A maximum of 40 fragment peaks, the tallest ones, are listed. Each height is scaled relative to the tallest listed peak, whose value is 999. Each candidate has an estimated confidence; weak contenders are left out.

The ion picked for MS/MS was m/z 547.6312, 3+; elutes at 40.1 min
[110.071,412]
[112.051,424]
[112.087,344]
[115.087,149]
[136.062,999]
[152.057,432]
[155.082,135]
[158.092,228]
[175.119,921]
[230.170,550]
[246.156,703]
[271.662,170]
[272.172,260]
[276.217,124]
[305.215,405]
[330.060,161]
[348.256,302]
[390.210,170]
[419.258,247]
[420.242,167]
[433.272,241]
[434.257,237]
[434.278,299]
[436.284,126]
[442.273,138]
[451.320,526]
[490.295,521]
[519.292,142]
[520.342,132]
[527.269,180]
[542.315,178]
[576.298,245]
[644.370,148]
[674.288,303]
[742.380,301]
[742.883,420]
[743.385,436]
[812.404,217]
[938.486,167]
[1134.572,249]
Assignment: (tmtpro)-GQPGPAATDRNPR (prob. 90%)
Modified residues: a TMTpro tag on the N-terminus; Elemental formula: C62[13C]7H114N22[15N]2O22; Share of listed intensity explained: 31%; Cleavages seen: 5 of 12; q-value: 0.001; Organism: Homo sapiens
Fragment ions:
[110.071,412] [?]
[112.051,424] [?]
[112.087,344] [imm(R-17)]
[115.087,149] [?]
[136.062,999] [?]
[152.057,432] [?]
[155.082,135] [?]
[158.092,228] [y1-17]
[175.119,921] [y1]
[230.170,550] [?]
[246.156,703] [?]
[271.662,170] [y4^2]
[272.172,260] [y2]
[276.217,124] [?]
[305.215,405] [whole tag]
[330.060,161] [?]
[348.256,302] [?]
[390.210,170] [?]
[419.258,247] [?]
[420.242,167] [?]
[433.272,241] [?]
[434.257,237] [?]
[434.278,299] [?]
[436.284,126] [?]
[442.273,138] [?]
[451.320,526] [?]
[490.295,521] [b2]
[519.292,142] [?]
[520.342,132] [?]
[527.269,180] [?]
[542.315,178] [y4]
[576.298,245] [y11^2]
[644.370,148] [b4]
[674.288,303] [?]
[742.380,301] [?]
[742.883,420] [?]
[743.385,436] [?]
[812.404,217] [y7-17]
[938.486,167] [?]
[1134.572,249] [y11-17]

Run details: The sample under study is from Homo sapiens. The protease used was trypsin. The fragmentation method was HCD, and the measurements were made on Orbitrap Exploris 480.